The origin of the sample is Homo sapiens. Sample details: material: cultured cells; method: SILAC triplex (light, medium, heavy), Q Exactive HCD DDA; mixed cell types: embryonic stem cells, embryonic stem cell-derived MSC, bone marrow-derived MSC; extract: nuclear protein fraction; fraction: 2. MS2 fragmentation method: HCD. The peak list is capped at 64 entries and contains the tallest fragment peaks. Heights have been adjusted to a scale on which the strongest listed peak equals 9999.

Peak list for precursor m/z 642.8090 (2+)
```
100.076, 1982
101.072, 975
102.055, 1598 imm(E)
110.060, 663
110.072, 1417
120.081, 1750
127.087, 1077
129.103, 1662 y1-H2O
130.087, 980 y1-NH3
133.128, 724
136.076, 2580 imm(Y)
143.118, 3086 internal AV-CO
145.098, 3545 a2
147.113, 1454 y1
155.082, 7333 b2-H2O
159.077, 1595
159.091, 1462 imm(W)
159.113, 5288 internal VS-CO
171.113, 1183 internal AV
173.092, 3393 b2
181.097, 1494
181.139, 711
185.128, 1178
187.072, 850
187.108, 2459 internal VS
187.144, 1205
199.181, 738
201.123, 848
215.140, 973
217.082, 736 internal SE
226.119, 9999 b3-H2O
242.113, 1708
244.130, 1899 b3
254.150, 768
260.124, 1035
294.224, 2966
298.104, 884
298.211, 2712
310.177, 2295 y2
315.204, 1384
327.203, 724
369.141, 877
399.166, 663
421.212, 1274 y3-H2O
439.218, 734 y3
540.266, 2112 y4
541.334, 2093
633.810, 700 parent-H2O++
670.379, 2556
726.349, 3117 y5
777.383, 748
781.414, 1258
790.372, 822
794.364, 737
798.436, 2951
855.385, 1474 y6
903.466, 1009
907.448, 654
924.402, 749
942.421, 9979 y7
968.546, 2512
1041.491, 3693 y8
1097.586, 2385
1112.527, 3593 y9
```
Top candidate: ATAVSEWTEYK
Probability: 99%
Next best: -
Elemental formula: C58H85N13O20 | Intensity explained: 61% | Precursor neutral mass: 1283.603 Da